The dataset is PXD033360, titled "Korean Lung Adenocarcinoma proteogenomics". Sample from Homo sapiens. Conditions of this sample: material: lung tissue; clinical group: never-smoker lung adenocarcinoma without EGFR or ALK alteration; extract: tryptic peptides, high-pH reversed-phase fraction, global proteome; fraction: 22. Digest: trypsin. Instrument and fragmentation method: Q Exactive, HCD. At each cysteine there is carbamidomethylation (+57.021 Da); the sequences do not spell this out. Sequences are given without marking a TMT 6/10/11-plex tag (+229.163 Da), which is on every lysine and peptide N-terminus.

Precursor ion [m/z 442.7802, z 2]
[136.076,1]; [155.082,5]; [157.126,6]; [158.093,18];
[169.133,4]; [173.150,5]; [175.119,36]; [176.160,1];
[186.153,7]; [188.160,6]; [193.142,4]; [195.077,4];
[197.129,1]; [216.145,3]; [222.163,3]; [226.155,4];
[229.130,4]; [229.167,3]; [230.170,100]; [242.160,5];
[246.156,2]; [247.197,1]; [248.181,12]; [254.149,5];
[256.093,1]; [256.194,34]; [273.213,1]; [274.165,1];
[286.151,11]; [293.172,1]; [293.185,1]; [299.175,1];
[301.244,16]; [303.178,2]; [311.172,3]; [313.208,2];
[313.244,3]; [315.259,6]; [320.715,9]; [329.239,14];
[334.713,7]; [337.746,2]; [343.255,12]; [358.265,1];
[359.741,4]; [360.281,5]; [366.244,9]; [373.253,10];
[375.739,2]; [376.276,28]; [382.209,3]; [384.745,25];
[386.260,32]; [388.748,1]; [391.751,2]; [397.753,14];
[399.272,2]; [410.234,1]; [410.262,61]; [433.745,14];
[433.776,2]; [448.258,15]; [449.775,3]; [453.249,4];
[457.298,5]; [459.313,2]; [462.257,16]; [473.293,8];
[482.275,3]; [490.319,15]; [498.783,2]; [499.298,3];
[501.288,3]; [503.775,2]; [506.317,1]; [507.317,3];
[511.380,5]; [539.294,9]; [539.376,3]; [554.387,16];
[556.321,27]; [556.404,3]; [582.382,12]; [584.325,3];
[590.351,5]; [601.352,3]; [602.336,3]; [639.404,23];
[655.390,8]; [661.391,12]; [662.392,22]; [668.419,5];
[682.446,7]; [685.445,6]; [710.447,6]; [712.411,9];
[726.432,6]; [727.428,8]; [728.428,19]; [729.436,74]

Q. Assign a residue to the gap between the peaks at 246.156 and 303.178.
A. A residue mass of 57.021, that of glycine (G), matches the observed gap of 57.022.

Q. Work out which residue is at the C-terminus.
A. Arginine, symbol R.

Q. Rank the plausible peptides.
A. VGPVGAR 95%

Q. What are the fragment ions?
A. 230.170: whole tag, 175.119: y1, 386.260: b2, 556.321: y6, 639.404: b5, 158.093: y1-17, 301.244: a1, 554.387: a4, 329.239: b1, 582.382: b4, 286.151: y3-17, 539.294: y6-17, 682.446: a6, 710.447: b6, 254.149: internal GPV, 229.130: y2-17, 311.172: internal GPVG, 499.298: y5, 482.275: y5-17, 246.156: y2, 433.776: parent-18^2, 303.178: y3, 358.265: a2

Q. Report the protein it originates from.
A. Collagen alpha-1(I) chain (COL1A1, P02452), residues 1078 to 1084 (not unique: other genes encoding it, 1).